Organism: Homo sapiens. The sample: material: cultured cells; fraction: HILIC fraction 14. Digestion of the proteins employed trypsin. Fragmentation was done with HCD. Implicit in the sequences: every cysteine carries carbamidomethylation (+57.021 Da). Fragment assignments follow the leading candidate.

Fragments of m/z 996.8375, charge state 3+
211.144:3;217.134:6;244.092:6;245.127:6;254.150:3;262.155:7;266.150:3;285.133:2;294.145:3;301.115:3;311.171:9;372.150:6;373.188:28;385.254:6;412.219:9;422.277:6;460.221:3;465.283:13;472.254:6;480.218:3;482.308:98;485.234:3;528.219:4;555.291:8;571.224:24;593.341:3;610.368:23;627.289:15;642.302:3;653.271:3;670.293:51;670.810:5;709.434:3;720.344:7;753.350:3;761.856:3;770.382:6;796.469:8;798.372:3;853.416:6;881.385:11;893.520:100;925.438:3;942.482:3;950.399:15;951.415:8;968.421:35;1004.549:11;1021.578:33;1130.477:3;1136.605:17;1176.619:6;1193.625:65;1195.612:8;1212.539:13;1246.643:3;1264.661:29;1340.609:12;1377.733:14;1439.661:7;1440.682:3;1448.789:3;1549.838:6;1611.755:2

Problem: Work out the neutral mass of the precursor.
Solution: That works out to 2987.491 Da: (m/z − 1.00728) × 3.

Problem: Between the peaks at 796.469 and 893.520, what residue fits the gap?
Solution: The gap comes to 97.051. The residue that fits is proline (P), residue mass 97.053.

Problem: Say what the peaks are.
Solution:
385.25 → y3+
482.31 → y4+
610.37 → y5+
709.43 → y6+
796.47 → y7+
893.52 → y8+
1021.58 → y9+
1136.61 → y10+
1193.63 → y11+
1264.66 → y12+
1377.73 → y13+
1448.79 → y14+
1549.84 → y15+
571.22 → b5+
670.29 → b6+
881.39 → b8+
968.42 → b9+
1212.54 → b11+
1340.61 → b12+
670.81 → b12++
1439.66 → b13+
720.34 → b13++
1611.76 → b15+
465.28 → y4-NH3+
593.34 → y5-NH3+
1004.55 → y9-NH3+
1246.64 → y12-H2O+
950.40 → b9-H2O+
761.86 → b14-H2O++
642.30 → a6+
211.14 → PL internal
217.13 → PF-CO internal
244.09 → DQ internal
245.13 → PF internal
301.12 → GDQ internal
311.17 → VPN internal
372.15 → AGDQ internal
373.19 → PFQ internal
412.22 → QPSV internal
460.22 → SPFQ internal
472.25 → PFQV internal

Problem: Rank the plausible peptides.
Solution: (carb)-FGGEHVPNSPFQVTALAGDQPSVQPPLR - 0.99

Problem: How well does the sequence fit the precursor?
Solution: Expected m/z 996.8369; deviation +0.6 ppm.